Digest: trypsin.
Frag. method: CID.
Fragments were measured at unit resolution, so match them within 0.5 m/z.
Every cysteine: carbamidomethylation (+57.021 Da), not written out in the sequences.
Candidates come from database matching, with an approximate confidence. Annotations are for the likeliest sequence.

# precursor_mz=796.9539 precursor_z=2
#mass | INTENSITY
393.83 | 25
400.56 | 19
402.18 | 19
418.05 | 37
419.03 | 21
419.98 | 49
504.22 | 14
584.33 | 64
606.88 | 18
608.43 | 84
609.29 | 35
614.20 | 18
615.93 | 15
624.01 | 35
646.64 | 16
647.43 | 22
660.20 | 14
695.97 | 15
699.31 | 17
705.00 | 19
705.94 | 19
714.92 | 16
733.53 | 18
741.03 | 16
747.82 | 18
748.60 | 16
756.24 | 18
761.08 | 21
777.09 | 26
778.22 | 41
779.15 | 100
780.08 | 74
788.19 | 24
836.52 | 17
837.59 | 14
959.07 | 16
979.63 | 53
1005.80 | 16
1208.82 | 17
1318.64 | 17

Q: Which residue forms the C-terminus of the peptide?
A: Lysine [K].

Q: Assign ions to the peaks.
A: y5 = 584.33 | y9 = 979.63 | y11 = 1208.82 | y13(2+) = 705.00 | b6 = 614.20 | b13 = 1318.64 | y13-H2O(2+) = 695.97 | prec-H2O(2+) = 788.19

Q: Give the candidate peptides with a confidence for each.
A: AIEANDGKPLPLVQK
P(correct): 98%
Lower-ranked matches: n/a

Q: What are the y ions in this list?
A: y5, y9, y11 and y13.

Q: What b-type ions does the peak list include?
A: b6 and b13.